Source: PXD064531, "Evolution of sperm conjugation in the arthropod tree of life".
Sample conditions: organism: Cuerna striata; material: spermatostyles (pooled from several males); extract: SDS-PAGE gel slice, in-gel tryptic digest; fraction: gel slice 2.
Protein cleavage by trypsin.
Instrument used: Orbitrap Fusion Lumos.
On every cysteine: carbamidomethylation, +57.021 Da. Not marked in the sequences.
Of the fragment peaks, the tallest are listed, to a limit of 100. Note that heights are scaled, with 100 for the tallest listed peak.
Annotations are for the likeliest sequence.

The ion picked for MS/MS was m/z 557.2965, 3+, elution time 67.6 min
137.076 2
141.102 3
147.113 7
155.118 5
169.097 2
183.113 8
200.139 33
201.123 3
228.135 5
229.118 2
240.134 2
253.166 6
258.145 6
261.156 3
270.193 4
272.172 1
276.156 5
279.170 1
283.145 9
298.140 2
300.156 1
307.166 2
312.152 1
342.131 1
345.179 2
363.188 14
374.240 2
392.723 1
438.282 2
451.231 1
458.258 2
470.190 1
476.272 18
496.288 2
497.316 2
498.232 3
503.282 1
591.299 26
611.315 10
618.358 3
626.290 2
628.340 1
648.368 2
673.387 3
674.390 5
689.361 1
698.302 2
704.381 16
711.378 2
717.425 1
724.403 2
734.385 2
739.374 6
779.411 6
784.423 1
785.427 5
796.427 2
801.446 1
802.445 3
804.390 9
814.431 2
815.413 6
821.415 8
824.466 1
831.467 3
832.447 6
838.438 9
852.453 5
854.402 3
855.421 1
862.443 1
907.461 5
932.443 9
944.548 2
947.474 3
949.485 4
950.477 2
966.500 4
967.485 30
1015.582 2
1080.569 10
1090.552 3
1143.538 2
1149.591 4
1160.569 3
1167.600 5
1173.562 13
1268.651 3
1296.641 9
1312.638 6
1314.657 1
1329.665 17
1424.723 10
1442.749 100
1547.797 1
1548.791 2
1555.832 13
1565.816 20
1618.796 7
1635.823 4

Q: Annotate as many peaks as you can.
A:
ion	m/z
y1+ +K	147.113
y2+ +E	276.156
y3+ +S	363.188
y4+ +L	476.272
y5+ +D	591.299
y6+ +L	704.381
y7+ +Q	832.447
y8+ +D	947.474
y10+ +PE	1173.562
y11+ +R	1329.665
y12+ +L	1442.749
y13+ +L	1555.832
b2+ +NL	228.135
b4+ +LR	497.316
b7+ +PED	838.438
b8+ +Q	966.500
y2-H2O+	258.145
y3-H2O+	345.179
y4-H2O+	458.258
y7-H2O+	814.431
y7-NH3+	815.413
y11-NH3+	1312.638
b7-NH3+	821.415
b12-NH3++	689.361
a2+	200.139
internal-LS-H2O	183.113
internal-LS	201.123
internal-LD	229.118
internal-LR	270.193
internal-PED	342.131
internal-PEDQ	470.190
internal-LRPE	496.288
internal-RPED	498.232
internal-PEDQLD	698.302

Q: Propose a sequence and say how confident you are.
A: NLLRPEDQLDLSEK
Posterior probability: 99%

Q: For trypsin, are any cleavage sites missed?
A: No missed cleavages.

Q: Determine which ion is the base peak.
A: Ion y12+ is the peak at m/z 1442.749: the last 12 residues (LRPEDQLDLSEK), charge 1+.